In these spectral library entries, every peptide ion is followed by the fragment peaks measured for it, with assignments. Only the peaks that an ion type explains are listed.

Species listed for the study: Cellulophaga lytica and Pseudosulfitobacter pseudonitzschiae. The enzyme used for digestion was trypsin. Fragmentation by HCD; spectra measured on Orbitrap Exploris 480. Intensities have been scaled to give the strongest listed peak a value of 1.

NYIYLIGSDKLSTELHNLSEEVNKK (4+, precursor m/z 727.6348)
110.071 0.09 (immonium H)
129.102 0.25 (y1-18)
136.076 0.37 (immonium Y)
147.113 0.20 (y1)
250.119 1.00 (a2)
275.208 0.13 (y2)
278.114 0.43 (b2)
390.243 0.16 (int. IYL)
391.196 0.28 (b3)
599.317 0.10 (y10^2)
655.854 0.09 (y11^2)
710.036 0.21 (y19^3)
746.395 0.10 (y6)
747.728 0.32 (y20^3)
785.428 0.31 (y21^3)
814.416 0.11 (y14^2)
833.433 0.12 (y7)
839.783 0.93 (y22^3)
870.964 0.09 (y15^2)
877.477 0.58 (y23^3)
1060.556 0.14 (y9)
1064.556 0.44 (y19^2)
1121.098 0.22 (y20^2)
1177.640 0.18 (y21^2)
Reliability: 0.99

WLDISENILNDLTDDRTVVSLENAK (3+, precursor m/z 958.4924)
147.113 0.03 (y1)
159.092 0.31 (immonium W)
201.123 0.07 (y2-17)
218.150 0.05 (y2)
229.118 0.04 (int. LD)
272.176 0.64 (a2)
300.171 0.26 (b2)
331.125 0.06 (int. SEN)
332.193 0.11 (y3)
415.198 0.55 (b3)
444.209 0.08 (y4-17)
461.234 0.08 (y4)
500.287 0.11 (a4)
528.283 0.05 (b4)
557.294 0.03 (y5-17)
574.318 0.03 (y5)
616.339 0.07 (y11^2)
661.352 0.13 (y6)
724.370 0.05 (y13^2)
760.419 0.06 (y7)
780.916 0.11 (y14^2)
838.429 0.08 (y15^2)
841.370 0.04 (b7-17)
858.402 0.03 (b7)
895.452 0.28 (y16^2)
943.484 0.05 (y17-17^2)
951.993 0.56 (y17^2)
971.493 0.04 (b8)
1008.536 0.19 (y18^2)
1057.049 0.04 (y19-17^2)
1065.560 0.35 (y19^2)
1116.636 0.07 (y10)
1121.078 0.05 (y20-18^2)
1121.563 0.07 (y20-17^2)
1130.081 0.28 (y20^2)
1164.594 0.06 (y21-18^2)
1173.595 1.00 (y21^2)
1230.138 0.28 (y22^2)
1231.661 0.08 (y11)
1279.146 0.12 (y23-17^2)
1287.652 0.92 (y23^2)
1344.197 0.17 (y24^2)
1447.745 0.03 (y13)
1560.823 0.04 (y14)
Reliability: 0.99

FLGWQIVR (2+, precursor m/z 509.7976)
120.081 0.40 (immonium F)
159.092 0.03 (immonium W)
175.119 0.05 (y1)
216.114 0.02 (int. GW-28)
233.165 0.40 (a2)
244.108 0.03 (int. GW)
261.160 0.09 (b2)
274.187 0.02 (y2)
318.182 0.03 (b3)
351.206 0.01 (y5^2)
372.166 0.03 (int. GWQ)
387.271 0.05 (y3)
436.260 0.01 (y7^2)
485.251 0.02 (int. LGWQ)
498.306 0.02 (y4-17)
515.330 0.14 (y4)
701.409 0.10 (y5)
741.400 0.02 (y6-17)
758.431 1.00 (y6)
871.517 0.12 (y7)
Reliability: 0.99

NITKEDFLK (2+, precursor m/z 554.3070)
102.055 0.02 (immonium E)
120.081 0.06 (immonium F)
129.102 0.27 (y1-18)
130.086 0.13 (y1-17)
147.113 0.24 (y1)
200.140 0.86 (a2)
228.134 0.19 (b2)
230.150 0.05 (int. TK)
260.197 0.06 (y2)
329.182 0.04 (b3)
390.221 0.02 (y6^2)
392.143 0.04 (int. EDF)
407.265 0.11 (y3)
440.743 0.16 (y7^2)
474.221 0.04 (int. TKED)
488.279 0.02 (y8-18^2)
497.284 0.12 (y8^2)
522.295 0.06 (y4)
545.299 0.04 (precursor-18^2)
545.794 0.13 (precursor-17^2)
633.322 0.07 (y5-18)
651.335 0.19 (y5)
701.344 0.08 (b6)
779.432 0.21 (y6)
848.417 0.08 (b7)
862.468 0.06 (y7-18)
880.480 1.00 (y7)
961.493 0.03 (b8)
993.569 0.03 (y8)
Reliability: 0.99